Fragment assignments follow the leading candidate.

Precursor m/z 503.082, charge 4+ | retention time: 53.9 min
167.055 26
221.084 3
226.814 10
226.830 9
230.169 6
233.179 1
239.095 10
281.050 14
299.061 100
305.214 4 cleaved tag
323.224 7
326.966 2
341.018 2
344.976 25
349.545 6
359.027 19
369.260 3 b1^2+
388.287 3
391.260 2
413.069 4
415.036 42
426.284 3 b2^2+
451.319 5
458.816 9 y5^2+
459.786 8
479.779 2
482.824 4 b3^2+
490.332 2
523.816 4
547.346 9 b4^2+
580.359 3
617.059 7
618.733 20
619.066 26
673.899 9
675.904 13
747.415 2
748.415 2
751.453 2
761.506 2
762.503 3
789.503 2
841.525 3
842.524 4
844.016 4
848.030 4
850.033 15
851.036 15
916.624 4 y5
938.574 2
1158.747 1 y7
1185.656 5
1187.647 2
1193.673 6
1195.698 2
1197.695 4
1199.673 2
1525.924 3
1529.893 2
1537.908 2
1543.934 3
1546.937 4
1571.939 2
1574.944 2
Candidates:
1. (+304.21)-K(+304.21)NLEPLK(+304.21)VR (55%)
2. (+304.21)-K(+304.21)NIEPLK(+304.21)VR (30%)
I/L variants: identical fragment masses.
Measured neutral mass: 2008.299 Da

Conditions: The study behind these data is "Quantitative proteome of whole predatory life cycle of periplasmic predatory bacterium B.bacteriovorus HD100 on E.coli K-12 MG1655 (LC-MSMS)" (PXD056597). The sample under study is from Bdellovibrio bacteriovorus HD100. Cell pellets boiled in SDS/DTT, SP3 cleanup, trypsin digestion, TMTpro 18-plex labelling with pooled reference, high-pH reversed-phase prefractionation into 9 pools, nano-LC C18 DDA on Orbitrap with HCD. The sample: strain: HD100 and K-12 MG1655; material: cell pellet; genotype: wild type; medium: Ca/HEPES buffer. Digestion enzyme: trypsin. Instrument for these spectra: Orbitrap Fusion Lumos.